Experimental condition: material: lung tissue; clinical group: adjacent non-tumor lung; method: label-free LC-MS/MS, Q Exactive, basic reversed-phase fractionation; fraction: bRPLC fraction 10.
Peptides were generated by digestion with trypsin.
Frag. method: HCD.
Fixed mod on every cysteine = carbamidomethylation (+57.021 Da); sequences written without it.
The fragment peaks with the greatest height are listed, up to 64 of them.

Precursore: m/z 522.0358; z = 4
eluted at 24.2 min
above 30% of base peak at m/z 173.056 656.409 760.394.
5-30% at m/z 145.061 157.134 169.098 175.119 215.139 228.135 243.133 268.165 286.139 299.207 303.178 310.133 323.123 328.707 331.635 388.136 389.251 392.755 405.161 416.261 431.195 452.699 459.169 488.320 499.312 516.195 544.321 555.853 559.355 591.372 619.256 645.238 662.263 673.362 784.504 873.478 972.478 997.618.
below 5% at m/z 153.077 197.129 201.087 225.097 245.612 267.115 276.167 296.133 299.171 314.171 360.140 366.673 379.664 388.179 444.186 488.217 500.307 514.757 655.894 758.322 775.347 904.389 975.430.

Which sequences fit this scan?
(+43.01)-HSHAGELEALGGVKPAVLTR - 99%

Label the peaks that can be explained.
y(1): 175.119
y(2): 276.167
y(3): 389.251
y(4): 488.320
y(5): 559.355
y(6): 656.409
y(6)++: 328.707
y(7): 784.504
y(7)++: 392.755
y(10): 997.618
y(10)++: 499.312
y(11)++: 555.853
y(12)++: 591.372
y(13)++: 655.894
b(3): 405.161
b(5)++: 267.115
b(6): 662.263
b(6)++: 331.635
b(7): 775.347
b(7)++: 388.179
b(8): 904.389
b(8)++: 452.699
b(9): 975.430
b(9)++: 488.217
a(1): 153.077
internal PA: 169.098
internal LT-H2O: 197.129
internal EA: 201.087
internal LT: 215.139
internal SH: 225.097
internal LGG: 228.135
internal EL: 243.133
internal PAV: 268.165
internal SHA: 296.133
internal ALGG: 299.171
internal LEA: 314.171

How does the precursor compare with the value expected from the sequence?
Calculated m/z: 522.0354; error: +0.7 ppm.

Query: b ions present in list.
b3, b5, b6, b7, b8 and b9.

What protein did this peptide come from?
Band 3 anion transport protein (SLC4A1, P02730), residues 161 to 180.